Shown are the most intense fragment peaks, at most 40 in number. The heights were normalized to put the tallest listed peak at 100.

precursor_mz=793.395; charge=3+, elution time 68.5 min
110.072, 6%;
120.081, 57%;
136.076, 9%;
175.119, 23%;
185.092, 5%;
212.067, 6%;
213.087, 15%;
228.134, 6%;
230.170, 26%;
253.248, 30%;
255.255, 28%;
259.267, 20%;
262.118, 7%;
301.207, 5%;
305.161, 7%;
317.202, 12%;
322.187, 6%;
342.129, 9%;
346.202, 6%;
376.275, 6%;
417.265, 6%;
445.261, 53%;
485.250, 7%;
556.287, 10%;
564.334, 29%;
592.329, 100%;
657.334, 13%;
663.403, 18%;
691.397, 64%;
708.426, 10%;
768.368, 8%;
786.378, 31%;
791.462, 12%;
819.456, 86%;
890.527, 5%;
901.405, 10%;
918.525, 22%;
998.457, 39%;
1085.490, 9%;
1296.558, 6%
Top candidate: [TMT6plex]-SQFVQVFNNSPDETAYFR
Probability correct: 0.99
Theoretical neutral mass: 2377.1542 Da
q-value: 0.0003
Measured neutral mass: 2377.163 Da
Assignments:
120.081	imm F
136.076	imm Y
175.119	y1+
185.092	internal SP
213.087	internal PD
228.134	internal VQ
230.170	intact tag
262.118	internal FN
305.161	y2-NH3+
317.202	b1+
322.187	y2+
342.129	internal PDE
417.265	a2+
445.261	b2+
485.250	y3+
556.287	y4+
564.334	a3+
592.329	b3+
657.334	y5+
663.403	a4+
691.397	b4+
768.368	y6-H2O+
786.378	y6+
791.462	a5+
819.456	b5+
890.527	a6+
901.405	y7+
918.525	b6+
998.457	y8+
1085.490	y9+
1296.558	y11-NH3+

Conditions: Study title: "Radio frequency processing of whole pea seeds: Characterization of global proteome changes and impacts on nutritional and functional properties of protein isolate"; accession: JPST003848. The sample derives from Lathyrus oleraceus subsp. oleraceus. Yellow pea seeds were treated with radio frequency processing and the protein isolate was analysed by TMT-labelled global proteomics. Runs are fractions of two TMT plexes; the mixed conditions are labelled within each run. The sample: material: seed protein isolate. Protein cleavage by trypsin. Recorded on Q Exactive.